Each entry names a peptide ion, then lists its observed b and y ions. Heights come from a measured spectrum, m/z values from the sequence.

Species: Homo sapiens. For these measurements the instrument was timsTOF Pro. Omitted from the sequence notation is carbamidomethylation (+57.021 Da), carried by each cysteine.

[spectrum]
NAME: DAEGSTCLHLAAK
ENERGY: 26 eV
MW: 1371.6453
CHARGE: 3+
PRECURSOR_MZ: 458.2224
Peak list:
289.1870 -- 61 y3
316.1139 -- 45 b3
402.2711 -- 36 y4
406.7260 -- 66 y7^2+
457.2498 -- 67 y8^2+
500.7658 -- 48 y9^2+
529.2766 -- 66 y10^2+
539.3300 -- 100 y5
593.7979 -- 55 y11^2+
652.4141 -- 43 y6
812.4447 -- 33 y7
913.4924 -- 54 y8
1000.5244 -- 25 y9

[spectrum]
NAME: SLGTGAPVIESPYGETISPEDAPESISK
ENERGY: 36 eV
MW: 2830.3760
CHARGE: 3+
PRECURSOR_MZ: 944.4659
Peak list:
258.1448 -- 7 b3
347.2289 -- 60 y3
359.1925 -- 40 b4
416.2140 -- 43 b5
434.2609 -- 75 y4
487.2511 -- 40 b6
488.2351 -- 38 y9^2+
536.7615 -- 100 y10^2+
563.3035 -- 42 y5
580.2775 -- 51 y11^2+
584.3038 -- 52 b7
660.3563 -- 56 y6
683.3723 -- 36 b8
687.3434 -- 61 y13^2+
731.3934 -- 32 y7
796.4564 -- 42 b9
846.4203 -- 32 y8
910.4335 -- 12 y17^2+
925.4989 -- 54 b10
953.9495 -- 42 y18^2+
975.4630 -- 23 y9
1012.5309 -- 36 b11
1072.5157 -- 73 y10
1075.0128 -- 36 y20^2+
1109.5837 -- 28 b12
1159.5477 -- 53 y11
1173.0734 -- 48 y22^2+
1272.6318 -- 30 y12
1272.6471 -- 32 b13
1458.7111 -- 29 b15
1559.7435 -- 30 y15
1559.7588 -- 23 b16
1672.8429 -- 36 b17

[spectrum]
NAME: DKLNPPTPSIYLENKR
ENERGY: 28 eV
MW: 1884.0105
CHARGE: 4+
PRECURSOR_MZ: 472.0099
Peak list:
244.1292 -- 24 b2
333.1845 -- 100 b6^2+
471.2562 -- 80 b4
532.2928 -- 37 b10^2+
546.2994 -- 26 y4
560.3115 -- 75 y9^2+
568.3090 -- 36 b5
659.3835 -- 33 y5
766.4094 -- 13 b7
822.4468 -- 29 y6
935.5309 -- 25 y7
1022.5629 -- 44 y8

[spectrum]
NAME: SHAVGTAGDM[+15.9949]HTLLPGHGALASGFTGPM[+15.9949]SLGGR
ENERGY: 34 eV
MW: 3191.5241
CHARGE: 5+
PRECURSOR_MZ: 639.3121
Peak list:
225.0982 -- 19 b2
289.1619 -- 16 y3
296.1353 -- 21 b3
367.1867 -- 23 y7^2+
395.2037 -- 12 b4
395.6974 -- 20 y8^2+
402.2459 -- 28 y4
446.2213 -- 30 y9^2+
452.2252 -- 15 b5
489.2780 -- 100 y5
540.7300 -- 27 b11^2+
548.2662 -- 17 y11^2+
624.3100 -- 14 b7
627.3008 -- 24 y13^2+
636.3134 -- 27 y6
647.7959 -- 22 b13^2+
681.3315 -- 16 b8
704.3379 -- 15 b14^2+
719.3614 -- 24 y15^2+
733.3661 -- 37 y7
781.3750 -- 17 b16^2+
790.3876 -- 11 y8
796.3584 -- 6 b9
849.9045 -- 26 b17^2+
878.4152 -- 19 b18^2+
891.4353 -- 11 y9
893.4387 -- 6 y19^2+
1182.5571 -- 14 y12

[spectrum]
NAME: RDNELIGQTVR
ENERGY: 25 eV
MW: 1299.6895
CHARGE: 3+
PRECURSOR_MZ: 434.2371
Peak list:
258.1141 -- 21 b4^2+
375.2350 -- 13 y3
386.1783 -- 19 b3
503.2936 -- 22 y4
515.2208 -- 65 b4
515.2880 -- 9 y9^2+
560.3151 -- 70 y5
628.3049 -- 100 b5
673.3992 -- 33 y6
741.3890 -- 23 b6
786.4832 -- 10 y7
798.4105 -- 13 b7

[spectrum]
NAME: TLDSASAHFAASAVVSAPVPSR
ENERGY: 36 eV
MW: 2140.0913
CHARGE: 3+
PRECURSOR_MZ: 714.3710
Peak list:
262.1510 -- 67 y2
278.1661 -- 34 y5^2+
330.1660 -- 63 b3
359.2037 -- 72 y3
417.1980 -- 54 b4
456.2691 -- 33 y9^2+
536.7565 -- 41 b11^2+
555.3250 -- 49 y5
580.2725 -- 43 b12^2+
606.3408 -- 35 y13^2+
615.7911 -- 100 b13^2+
626.3621 -- 44 y6
646.3043 -- 32 b7
665.3253 -- 43 b14^2+
713.3940 -- 68 y7
714.8595 -- 36 b15^2+
748.4044 -- 18 y15^2+
783.3632 -- 24 b8
812.4625 -- 29 y8
906.4736 -- 39 y19^2+
963.9871 -- 60 y20^2+
1001.4687 -- 34 b10
1140.6372 -- 31 y12
1211.6743 -- 37 y13
1230.5750 -- 29 b13
1329.6433 -- 36 b14

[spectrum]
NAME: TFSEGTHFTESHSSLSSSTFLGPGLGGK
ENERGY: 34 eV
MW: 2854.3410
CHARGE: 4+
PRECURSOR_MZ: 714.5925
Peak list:
261.1557 -- 23 y3
264.6606 -- 29 y6^2+
336.1554 -- 15 b3
374.2398 -- 17 y4
423.2476 -- 16 y9^2+
431.2613 -- 21 y5
528.3140 -- 42 y6
585.3355 -- 100 y7
698.4196 -- 51 y8
724.8075 -- 12 b13^2+
747.8936 -- 25 y16^2+
760.3260 -- 14 b7
768.3235 -- 14 b14^2+
824.8655 -- 20 b15^2+
845.4880 -- 20 y9
868.3815 -- 19 b16^2+
907.3945 -- 13 b8
911.8976 -- 26 b17^2+
946.5356 -- 14 y10
1005.9374 -- 21 b19^2+
1008.4421 -- 12 b9
1033.5676 -- 11 y11
1079.4717 -- 21 b20^2+
1137.4847 -- 3 b10
1164.5244 -- 14 b22^2+
1224.5167 -- 3 b11

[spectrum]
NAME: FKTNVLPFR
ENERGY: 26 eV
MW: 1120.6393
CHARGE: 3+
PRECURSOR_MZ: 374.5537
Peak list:
322.1874 -- 22 y2
373.2214 -- 13 y6^2+
377.2183 -- 49 b3
419.2401 -- 100 y3
491.2613 -- 60 b4
532.3242 -- 55 y4
590.3297 -- 51 b5